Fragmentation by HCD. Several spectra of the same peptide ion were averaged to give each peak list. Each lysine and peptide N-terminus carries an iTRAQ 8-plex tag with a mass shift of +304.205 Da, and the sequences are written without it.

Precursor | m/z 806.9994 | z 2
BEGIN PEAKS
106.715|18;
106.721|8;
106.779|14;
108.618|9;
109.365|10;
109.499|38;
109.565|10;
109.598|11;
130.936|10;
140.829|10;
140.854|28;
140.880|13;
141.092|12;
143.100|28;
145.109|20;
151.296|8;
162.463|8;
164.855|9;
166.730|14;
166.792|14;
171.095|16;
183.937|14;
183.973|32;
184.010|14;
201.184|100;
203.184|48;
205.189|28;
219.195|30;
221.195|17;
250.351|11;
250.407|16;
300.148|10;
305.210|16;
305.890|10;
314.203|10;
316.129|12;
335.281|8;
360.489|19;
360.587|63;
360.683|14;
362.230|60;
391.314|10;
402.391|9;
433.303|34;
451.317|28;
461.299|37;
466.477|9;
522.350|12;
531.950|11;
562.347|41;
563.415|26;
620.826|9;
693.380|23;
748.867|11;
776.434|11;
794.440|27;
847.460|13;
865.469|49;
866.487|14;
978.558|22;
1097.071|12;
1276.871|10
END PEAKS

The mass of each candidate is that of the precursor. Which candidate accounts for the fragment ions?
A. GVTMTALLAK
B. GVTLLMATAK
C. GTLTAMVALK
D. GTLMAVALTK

Answer: A, GVTMTALLAK.

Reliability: almost certain, 99%
Fragment annotation: 451.317 -> y1, 522.350 -> y2, 362.230 -> b1, 461.299 -> b2, 562.347 -> b3, 693.380 -> b4, 794.440 -> b5, 865.469 -> b6, 978.558 -> b7, 776.434 -> b5-H2O, 847.460 -> b6-H2O, 433.303 -> a2, 305.210 -> whole tag